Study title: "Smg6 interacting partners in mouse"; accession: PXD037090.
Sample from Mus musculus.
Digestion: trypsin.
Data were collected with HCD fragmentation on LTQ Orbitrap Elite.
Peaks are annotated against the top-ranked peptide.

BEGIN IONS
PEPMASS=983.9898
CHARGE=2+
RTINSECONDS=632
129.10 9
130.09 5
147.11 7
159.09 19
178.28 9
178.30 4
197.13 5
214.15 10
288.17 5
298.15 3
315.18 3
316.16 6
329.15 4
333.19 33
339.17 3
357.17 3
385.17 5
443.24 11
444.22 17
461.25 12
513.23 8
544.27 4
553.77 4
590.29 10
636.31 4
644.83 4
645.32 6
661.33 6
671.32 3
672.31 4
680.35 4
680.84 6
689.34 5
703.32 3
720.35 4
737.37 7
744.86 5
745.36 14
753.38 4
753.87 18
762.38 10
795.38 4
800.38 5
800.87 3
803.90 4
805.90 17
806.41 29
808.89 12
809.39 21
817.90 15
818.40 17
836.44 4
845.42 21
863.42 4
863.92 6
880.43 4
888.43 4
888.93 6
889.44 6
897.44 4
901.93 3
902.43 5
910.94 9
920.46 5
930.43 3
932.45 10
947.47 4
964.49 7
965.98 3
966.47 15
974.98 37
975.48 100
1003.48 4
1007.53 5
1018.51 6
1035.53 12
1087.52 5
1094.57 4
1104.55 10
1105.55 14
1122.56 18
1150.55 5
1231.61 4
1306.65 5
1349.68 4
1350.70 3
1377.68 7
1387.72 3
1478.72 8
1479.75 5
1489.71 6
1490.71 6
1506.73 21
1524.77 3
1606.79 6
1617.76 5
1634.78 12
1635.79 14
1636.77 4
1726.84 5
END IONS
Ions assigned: 147.11 -> y1; 333.19 -> y2; 461.25 -> y3; 590.29 -> y4; 661.33 -> y5; 845.42 -> y7; 932.45 -> y8; 1003.48 -> y9; 762.38 -> y13++; 805.90 -> y14++; 863.42 -> y15++; 357.17 -> b3; 737.37 -> b6; 836.44 -> b7; 964.49 -> b8; 1035.53 -> b9; 1122.56 -> b10; 1306.65 -> b12; 1377.68 -> b13; 689.34 -> b13++; 1506.73 -> b14; 753.87 -> b14++; 1634.78 -> b15; 817.90 -> b15++; 910.94 -> b16++; 129.10 -> y1-H2O; 130.09 -> y1-NH3; 315.18 -> y2-H2O; 316.16 -> y2-NH3; 443.24 -> y3-H2O; 444.22 -> y3-NH3; 753.38 -> y13-H2O++; 339.17 -> b3-H2O; 947.47 -> b8-NH3; 1018.51 -> b9-NH3; 1104.55 -> b10-H2O; 1105.55 -> b10-NH3; 644.83 -> b12-H2O++; 645.32 -> b12-NH3++; 680.35 -> b13-H2O++; 680.84 -> b13-NH3++; 1489.71 -> b14-NH3; 744.86 -> b14-H2O++; 745.36 -> b14-NH3++; 1617.76 -> b15-NH3; 808.89 -> b15-H2O++; 809.39 -> b15-NH3++; 901.93 -> b16-H2O++; 902.43 -> b16-NH3++; 214.15 -> a2; 1094.57 -> a10; 1606.79 -> a15; 974.98 -> precursor-H2O++; 975.48 -> precursor-NH3++; 329.15 -> int. AEQ; 385.17 -> int. PSAE; 513.23 -> int. PSAEQ; 159.09 -> immonium W; 806.41 -> y14++ 13C; 818.40 -> b15++ 13C; 863.92 -> y15++ 13C; 1490.71 -> b14-NH3 13C; 1635.79 -> b15 13C
Candidate peptides:
1. QIDSHRVQASPSAEQWK	99%
Mods: none
Molecular formula: C84H131N27O28
Calculated monoisotopic mass: 1965.9657 Da
Bond coverage: 13 of 16
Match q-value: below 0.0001
Protein match: Tudor domain-containing protein 1 (Tdrd1, Q99MV1)
Location: 908-924
Organism: Mus musculus
Neutral mass: 1965.965 Da
Order not shown by the fragments: Q1-I2, H5-R6, P11-S12